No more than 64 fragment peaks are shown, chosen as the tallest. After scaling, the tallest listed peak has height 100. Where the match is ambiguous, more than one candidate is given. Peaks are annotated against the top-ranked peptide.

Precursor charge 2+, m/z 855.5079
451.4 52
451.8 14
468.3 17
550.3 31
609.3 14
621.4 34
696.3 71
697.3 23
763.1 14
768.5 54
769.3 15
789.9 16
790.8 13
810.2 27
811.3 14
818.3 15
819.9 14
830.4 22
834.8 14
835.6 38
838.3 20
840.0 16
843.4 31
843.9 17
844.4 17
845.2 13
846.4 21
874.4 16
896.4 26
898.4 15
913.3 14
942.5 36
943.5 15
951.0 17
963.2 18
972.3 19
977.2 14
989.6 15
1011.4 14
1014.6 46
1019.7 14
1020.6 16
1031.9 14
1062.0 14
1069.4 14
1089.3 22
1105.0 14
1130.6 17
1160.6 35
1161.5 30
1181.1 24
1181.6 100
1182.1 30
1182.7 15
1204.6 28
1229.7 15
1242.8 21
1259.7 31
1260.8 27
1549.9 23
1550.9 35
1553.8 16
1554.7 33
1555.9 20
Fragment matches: 451.4: y1 +K[+304.2071] | 550.3: y2 +V | 621.4: y3 +A | 768.5: y4 +F | 1014.6: y6 +FV | 1242.8: y8 +LD | 468.3: b1 +[+304.2071]-Y | 696.3: b3 +LD | 843.4: b4 +F | 942.5: b5 +V | 1160.6: b7 +FA | 1259.7: b8 +V | 846.4: precursor-H2O^2 | 697.3: b3 iso1 | 769.3: y4 iso1 | 943.5: b5 iso1 | 1161.5: b7 iso1 | 1260.8: b8 iso1
Proposed peptide: [+304.2071]-YLDFVFAVK[+304.2071] (0.99)
Theoretical neutral mass: 1709.0049 Da | Error: -2.1 ppm | Explained intensity: 39% | Backbone bonds with an ion: 7 of 8 | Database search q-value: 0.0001 | Source protein: Lysosome-associated membrane glycoprotein 2 (LAMP2, P13473) | Protein positions: 281-289 | Order not fixed by the main ion series: L2-D3

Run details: The sample was taken from Homo sapiens. The sample: material: cultured cells; mixed conditions: mesothelioma patient-derived cell lines 7T, 8T, 13T and healthy primary control cells. The digest was prepared with trypsin. Instrument: Orbitrap Fusion Lumos (fragmentation by CID). The fragment scans are low resolution (about ±0.5 m/z).